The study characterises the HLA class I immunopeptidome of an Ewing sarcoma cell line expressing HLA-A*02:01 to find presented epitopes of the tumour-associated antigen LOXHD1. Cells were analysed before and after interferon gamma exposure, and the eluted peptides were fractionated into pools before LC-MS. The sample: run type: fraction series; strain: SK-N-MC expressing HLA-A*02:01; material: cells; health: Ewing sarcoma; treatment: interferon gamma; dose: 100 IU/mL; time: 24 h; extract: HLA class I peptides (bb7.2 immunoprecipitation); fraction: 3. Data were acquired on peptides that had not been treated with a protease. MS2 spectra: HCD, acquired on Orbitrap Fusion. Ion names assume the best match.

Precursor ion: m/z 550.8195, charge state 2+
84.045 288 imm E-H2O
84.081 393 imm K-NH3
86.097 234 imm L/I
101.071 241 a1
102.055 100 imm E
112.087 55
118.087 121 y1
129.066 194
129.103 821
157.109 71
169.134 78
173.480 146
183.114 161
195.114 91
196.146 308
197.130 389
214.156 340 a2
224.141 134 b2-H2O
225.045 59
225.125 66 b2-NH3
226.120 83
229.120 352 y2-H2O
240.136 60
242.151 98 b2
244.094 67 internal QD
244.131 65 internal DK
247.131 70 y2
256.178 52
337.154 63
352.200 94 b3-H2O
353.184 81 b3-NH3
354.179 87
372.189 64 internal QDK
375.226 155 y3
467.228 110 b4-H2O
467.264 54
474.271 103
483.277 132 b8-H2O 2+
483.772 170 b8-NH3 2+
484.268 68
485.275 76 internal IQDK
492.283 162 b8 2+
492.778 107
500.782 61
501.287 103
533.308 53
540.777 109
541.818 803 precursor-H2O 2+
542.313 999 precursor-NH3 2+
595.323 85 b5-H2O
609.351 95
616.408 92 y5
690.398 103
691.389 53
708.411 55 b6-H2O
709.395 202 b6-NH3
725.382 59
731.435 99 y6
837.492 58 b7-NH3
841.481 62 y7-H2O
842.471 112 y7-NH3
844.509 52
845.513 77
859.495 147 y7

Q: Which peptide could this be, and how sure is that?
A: QIQDKIKEV 0.99

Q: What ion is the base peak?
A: m/z 542.313: precursor-NH3 2+, the whole peptide after loss of ammonia.

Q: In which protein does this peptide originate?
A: Nesprin-1 (SYNE1, Q8NF91), residues 5412 to 5420.

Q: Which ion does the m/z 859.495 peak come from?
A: For m/z 859.495, the assignment is y7: the last 7 residues (QDKIKEV), charge 1+.